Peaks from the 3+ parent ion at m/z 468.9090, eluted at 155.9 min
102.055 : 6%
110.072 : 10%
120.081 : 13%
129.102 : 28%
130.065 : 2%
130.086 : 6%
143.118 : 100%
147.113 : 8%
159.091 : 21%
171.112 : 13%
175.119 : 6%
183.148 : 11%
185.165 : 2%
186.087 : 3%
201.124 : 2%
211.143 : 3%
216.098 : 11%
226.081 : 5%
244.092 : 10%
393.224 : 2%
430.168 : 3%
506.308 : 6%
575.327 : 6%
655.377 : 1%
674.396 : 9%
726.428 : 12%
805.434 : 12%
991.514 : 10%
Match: GINEWMVNWKK (confident, 99%)
PTMs: none
Intensity explained: 78%
Backbone bonds with an ion: 6 of 10
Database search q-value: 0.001
Protein: Ribonuclease HI (rnhA, Q88FF5)
Position in protein: 77-87
Species: Pseudomonas putida
Measured neutral mass: 1403.705 Da
Ion assignments: y1 (147.113), y4 (575.327), y5 (674.396), y6 (805.434), y7 (991.514), b2 (171.112), y1-H2O (129.102), y1-NH3 (130.086), a2 (143.118), int(NE-CO) (216.098), int(NE-H2O) (226.081), int(NE) (244.092), int(NEW) (430.168), Imm-E (102.055), Imm-W (159.091)

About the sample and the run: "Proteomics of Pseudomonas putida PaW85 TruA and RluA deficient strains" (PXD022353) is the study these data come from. This one is from Pseudomonas putida KT2440. The digest was prepared with trypsin. Data were collected on LTQ Orbitrap XL.